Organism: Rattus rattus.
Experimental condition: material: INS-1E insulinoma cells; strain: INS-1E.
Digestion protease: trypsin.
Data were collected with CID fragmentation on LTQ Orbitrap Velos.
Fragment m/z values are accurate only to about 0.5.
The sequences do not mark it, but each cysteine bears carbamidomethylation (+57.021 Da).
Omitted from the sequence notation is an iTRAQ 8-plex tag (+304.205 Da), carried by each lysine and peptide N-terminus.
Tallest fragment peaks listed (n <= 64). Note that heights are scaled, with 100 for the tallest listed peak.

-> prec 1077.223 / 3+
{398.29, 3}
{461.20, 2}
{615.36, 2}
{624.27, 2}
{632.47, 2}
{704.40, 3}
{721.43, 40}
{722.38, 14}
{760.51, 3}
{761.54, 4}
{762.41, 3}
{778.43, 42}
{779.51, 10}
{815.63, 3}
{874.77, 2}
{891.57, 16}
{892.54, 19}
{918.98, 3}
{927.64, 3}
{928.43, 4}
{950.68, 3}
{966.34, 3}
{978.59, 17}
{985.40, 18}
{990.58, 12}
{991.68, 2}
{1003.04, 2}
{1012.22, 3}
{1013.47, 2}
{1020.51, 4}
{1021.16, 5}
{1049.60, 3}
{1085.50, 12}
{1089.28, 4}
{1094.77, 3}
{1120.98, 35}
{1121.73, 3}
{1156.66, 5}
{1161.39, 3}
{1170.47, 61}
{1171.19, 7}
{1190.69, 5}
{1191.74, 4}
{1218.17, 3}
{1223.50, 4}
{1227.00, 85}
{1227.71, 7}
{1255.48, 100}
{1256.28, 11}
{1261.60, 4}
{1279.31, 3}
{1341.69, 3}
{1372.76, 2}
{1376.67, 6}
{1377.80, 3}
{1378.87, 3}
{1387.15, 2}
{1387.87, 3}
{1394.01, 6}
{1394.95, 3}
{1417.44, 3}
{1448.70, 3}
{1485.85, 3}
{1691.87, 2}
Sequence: AAHGVLLQALDEM[Oxidation]LADAEAVLGPPEHNQ
Assignment confidence: 0.99
Matched intensity: 76% | Backbone bonds with an ion: 12 of 27 | Neutral mass: 3228.647 Da
Fragment annotation: {"y3": 398.29, "y5": 624.27, "y6": 721.43, "y7": 778.43, "y8": 891.57, "y9": 990.58, "y11": 1190.69, "y12": 1261.60, "y13": 1376.67, "y17^2+": 918.98, "b8": 1094.77, "b11": 1394.01, "b15^2+": 927.64, "b16^2+": 985.40, "b18^2+": 1085.50, "b19^2+": 1120.98, "b20^2+": 1170.47, "b21^2+": 1227.00, "b22^2+": 1255.48, "y6-17": 704.40, "y7-18": 760.51, "y6 iso1": 722.38, "y7 iso1": 779.51, "y9 iso1": 991.68, "y11 iso1": 1191.74, "y13 iso1": 1377.80, "b11 iso1": 1394.95}